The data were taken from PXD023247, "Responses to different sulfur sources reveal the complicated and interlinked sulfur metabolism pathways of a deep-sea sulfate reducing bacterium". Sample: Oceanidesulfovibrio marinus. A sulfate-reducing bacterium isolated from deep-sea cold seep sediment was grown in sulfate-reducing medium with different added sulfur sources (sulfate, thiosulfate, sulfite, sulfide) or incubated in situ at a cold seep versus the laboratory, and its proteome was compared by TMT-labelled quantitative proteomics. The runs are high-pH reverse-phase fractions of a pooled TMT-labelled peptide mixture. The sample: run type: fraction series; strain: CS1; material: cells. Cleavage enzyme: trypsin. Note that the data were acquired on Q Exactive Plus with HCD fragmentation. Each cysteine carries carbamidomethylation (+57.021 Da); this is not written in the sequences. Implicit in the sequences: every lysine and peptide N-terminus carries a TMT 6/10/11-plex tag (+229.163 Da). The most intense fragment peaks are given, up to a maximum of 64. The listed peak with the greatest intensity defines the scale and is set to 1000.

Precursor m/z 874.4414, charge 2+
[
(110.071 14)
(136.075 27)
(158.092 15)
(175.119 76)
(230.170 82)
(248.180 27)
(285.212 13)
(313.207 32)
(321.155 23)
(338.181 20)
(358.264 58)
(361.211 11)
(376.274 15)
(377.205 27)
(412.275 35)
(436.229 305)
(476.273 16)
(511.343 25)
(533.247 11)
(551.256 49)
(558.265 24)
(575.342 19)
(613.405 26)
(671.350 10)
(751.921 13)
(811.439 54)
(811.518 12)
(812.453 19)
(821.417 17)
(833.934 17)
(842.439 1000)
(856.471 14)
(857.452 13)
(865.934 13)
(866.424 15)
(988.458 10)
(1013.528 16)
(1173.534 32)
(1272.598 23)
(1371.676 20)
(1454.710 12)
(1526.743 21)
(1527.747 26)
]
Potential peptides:
1) M[Oxidation]VVGQDMAIGYYR, probability 99%
Calculated monoisotopic mass: 1746.8636 Da; Backbone bonds with an ion: 8 of 12; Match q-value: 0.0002; Protein match: Bacteriocin (DQK91_03030, A0A6P1ZMJ8); Protein positions: 224-236
Labelled peaks: [(842.439, "precursor-CH4SO^2"), (230.170, "whole tag"), (175.119, "y1"), (412.275, "b2-CH4SO"), (1173.534, "y10"), (136.075, "imm(Y)"), (377.205, "b1"), (511.343, "b3-CH4SO"), (558.265, "y4"), (321.155, "y2-NH3"), (1272.598, "y11"), (1371.676, "y12"), (338.181, "y2"), (575.342, "b3"), (476.273, "b2"), (1013.528, "b8-CH4SO"), (158.092, "y1-NH3"), (988.458, "y8"), (671.350, "y5")]